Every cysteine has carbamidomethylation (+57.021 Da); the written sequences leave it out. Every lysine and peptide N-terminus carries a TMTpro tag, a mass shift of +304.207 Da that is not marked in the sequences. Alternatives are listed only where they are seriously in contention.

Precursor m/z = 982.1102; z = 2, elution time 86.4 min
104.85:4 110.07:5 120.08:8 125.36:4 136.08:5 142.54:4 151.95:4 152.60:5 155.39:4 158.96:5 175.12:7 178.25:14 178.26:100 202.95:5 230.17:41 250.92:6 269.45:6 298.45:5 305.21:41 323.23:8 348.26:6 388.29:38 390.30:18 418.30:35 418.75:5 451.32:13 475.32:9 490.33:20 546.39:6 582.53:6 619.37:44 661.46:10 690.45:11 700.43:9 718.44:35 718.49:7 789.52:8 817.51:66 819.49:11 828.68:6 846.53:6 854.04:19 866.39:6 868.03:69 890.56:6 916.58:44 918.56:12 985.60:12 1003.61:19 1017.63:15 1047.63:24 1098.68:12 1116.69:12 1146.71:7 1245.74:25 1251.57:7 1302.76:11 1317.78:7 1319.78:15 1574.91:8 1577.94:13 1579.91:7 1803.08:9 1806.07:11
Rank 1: LGGSVVVSLEGKPL (99%)
Formula: C77[13C]14H157N17[15N]4O25
Neutral mass: 1962.206 Da
Stretches of unproven order: G3-S4, P13-L14
Explained peaks:
intact tag	305.21
a1	390.30
b1	418.30
b2	475.32
internal GK	490.33
b4	619.37
y3	661.46
a5	690.45
b5-H2O	700.43
b5	718.44
a6	789.52
b6	817.51
b12^2	868.03
b7	916.58
b8-H2O	985.60
b8	1003.61
y7	1047.63
b9-H2O	1098.68
b9	1116.69
y8	1146.71
b10	1245.74
b11	1302.76

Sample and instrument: The analysed material came from Mus musculus. Recorded for this sample: material: heart. Proteolysis: trypsin. MS2 spectra: HCD, acquired on Orbitrap Fusion Lumos.